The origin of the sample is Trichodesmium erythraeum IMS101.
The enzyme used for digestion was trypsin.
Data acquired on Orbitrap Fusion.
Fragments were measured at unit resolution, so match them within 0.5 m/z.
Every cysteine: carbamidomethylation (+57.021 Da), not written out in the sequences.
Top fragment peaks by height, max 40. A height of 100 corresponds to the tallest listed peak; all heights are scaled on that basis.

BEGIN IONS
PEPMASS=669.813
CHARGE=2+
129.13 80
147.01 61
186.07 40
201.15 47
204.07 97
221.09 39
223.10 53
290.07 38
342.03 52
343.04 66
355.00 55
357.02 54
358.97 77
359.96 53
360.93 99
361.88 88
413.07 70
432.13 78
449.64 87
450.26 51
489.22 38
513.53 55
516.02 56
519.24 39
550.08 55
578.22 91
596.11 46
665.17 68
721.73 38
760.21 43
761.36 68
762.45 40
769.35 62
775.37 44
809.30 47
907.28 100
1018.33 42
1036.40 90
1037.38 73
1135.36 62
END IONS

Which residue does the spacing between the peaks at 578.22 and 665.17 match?
With a residue mass of 87.03, serine (S) matches the gap of 86.95.

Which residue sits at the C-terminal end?
The residue is lysine (K).

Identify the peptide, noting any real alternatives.
(-17.03)-QEAEHSIEEVGK
Estimated probability: 99%

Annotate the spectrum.
- 147.01: y1
- 204.07: y2
- 432.13: y4
- 761.36: y7
- 449.64: y8 2+
- 578.22: b5
- 665.17: b6
- 907.28: b8
- 1036.40: b9
- 1135.36: b10
- 186.07: y2-H2O
- 760.21: b7-H2O
- 1018.33: b9-H2O
- 762.45: y7 isotope
- 1037.38: b9 isotope

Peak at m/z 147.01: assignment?
The ion y1 gives the peak at m/z 147.01; it corresponds to the last residue (K), charge 1+.